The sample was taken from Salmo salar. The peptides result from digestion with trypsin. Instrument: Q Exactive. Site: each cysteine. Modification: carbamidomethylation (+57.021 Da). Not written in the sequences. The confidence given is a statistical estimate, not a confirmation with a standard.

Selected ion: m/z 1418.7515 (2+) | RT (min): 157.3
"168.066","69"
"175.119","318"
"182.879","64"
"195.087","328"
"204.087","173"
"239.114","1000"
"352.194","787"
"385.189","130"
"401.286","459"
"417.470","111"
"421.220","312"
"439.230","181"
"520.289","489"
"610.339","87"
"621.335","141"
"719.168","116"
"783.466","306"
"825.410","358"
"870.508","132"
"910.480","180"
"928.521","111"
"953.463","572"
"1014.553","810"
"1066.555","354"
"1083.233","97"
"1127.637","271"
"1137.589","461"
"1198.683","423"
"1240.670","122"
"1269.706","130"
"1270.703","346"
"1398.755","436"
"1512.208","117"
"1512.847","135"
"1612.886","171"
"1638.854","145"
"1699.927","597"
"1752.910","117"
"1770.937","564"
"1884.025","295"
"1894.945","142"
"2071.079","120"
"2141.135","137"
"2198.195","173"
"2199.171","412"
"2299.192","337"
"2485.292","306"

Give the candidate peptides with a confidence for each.
THISVTGEQLASTIEAAISGSPLGDLLR
Reliability: 99%
Other candidates: none

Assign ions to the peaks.
y1 175.119 | y3 401.286 | y7 783.466 | y8 870.508 | y10 1014.553 | y11 1127.637 | y12 1198.683 | y13 1269.706 | y14 1398.755 | y16 1612.886 | y17 1699.927 | y18 1770.937 | y19 1884.025 | y21 2141.135 | y22 2198.195 | y23 2299.192 | y25 2485.292 | b2 239.114 | b3 352.194 | b4 439.230 | b8 825.410 | b9 953.463 | b10 1066.555 | b11 1137.589 | b16 1638.854 | b4-H2O 421.220 | b5-H2O 520.289 | b6-H2O 621.335

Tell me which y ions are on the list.
y1, y3, y7, y8, y10, y11, y12, y13, y14, y16, y17, y18, y19, y21, y22, y23 and y25.

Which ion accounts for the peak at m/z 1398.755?
mz=1398.755; ion=y14; description=the last 14 residues (EAAISGSPLGDLLR), charge 1+

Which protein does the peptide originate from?
Complement C3 isoform X1 (LOC106564830, A0A1S3L7F1), residues 968 to 995.

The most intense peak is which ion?
That peak, m/z 239.114, is b2: the first 2 residues (TH), charge 1+.